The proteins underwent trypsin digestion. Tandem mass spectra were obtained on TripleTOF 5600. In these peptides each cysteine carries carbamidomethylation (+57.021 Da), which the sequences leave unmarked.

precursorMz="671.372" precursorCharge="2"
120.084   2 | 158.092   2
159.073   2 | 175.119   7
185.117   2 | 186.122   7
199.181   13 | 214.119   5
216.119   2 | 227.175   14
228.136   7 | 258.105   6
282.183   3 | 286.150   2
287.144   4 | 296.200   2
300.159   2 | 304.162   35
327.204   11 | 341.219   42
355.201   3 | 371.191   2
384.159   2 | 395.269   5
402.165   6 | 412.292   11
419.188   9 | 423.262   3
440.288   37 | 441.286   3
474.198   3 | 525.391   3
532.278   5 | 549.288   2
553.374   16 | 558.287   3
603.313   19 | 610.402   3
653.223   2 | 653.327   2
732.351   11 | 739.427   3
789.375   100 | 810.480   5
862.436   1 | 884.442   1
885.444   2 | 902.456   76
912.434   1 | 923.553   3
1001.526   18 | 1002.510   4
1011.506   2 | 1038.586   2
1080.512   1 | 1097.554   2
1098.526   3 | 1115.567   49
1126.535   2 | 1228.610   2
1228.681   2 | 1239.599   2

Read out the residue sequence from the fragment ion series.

For precursor m/z 671.372 and charge 2+: neutral mass 1340.729 Da.

Reading from the C-terminal end, the y series starts at water plus a proton (19.018):
y1 175.119: +156.101 = R
y2 304.162: +129.043 = E
y3 419.188: +115.026 = D
y4 532.278: +113.090 = L/I
y5 603.313: +71.035 = A
y6 732.351: +129.038 = E
y7 789.375: +57.024 = G
y8 902.456: +113.081 = L/I
y9 1001.526: +99.070 = V
y10 1115.567: +114.041 = N
The last y ion falls 226.17 short of MH+, which corresponds to possibly L/I + L/I

b ions, from the N-terminus, starting at a proton (1.007):
b2 227.175: +226.168 = possibly L/I + L/I
b3 341.219: +114.044 = N
b4 440.288: +99.069 = V
b5 553.374: +113.086 = L/I
b6 610.402: +57.028 = G
b7 739.427: +129.025 = E
b8 810.480: +71.053 = A
b9 923.553: +113.073 = L/I
b10 1038.586: +115.033 = D
From the last b ion up to MH+ less water: 285.14 = a gap that fits E + R, or V + W (order open)

Together the steps give <gap 226.168>NVLGEALDER, with each open stretch written as its mass. Read L as L or I.

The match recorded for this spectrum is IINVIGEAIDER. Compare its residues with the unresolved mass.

The gap of 226.168 is II, calculated 226.168.
The peptide's calculated mass is 1340.730 Da.

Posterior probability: 0.99
Ion assignments: 158.092 [y1-NH3], 175.119 [y1], 186.122 [int(NV-CO)], 199.181 [a2], 214.119 [int(NV)], 227.175 [b2], 228.136 [int(IN)], 286.150 [y2-H2O], 304.162 [y2], 327.204 [int(INV)], 341.219 [b3], 371.191 [int(IGEA)], 402.165 [y3-NH3], 412.292 [a4], 419.188 [y3], 423.262 [b4-NH3], 440.288 [b4], 532.278 [y4], 549.288 [y10-H2O²⁺], 553.374 [b5], 558.287 [y10²⁺], 603.313 [y5], 610.402 [b6], 732.351 [y6], 739.427 [b7], 789.375 [y7], 810.480 [b8], 884.442 [y8-H2O], 885.444 [y8-NH3], 902.456 [y8], 923.553 [b9], 1001.526 [y9], 1038.586 [b10], 1097.554 [y10-H2O], 1098.526 [y10-NH3], 1115.567 [y10]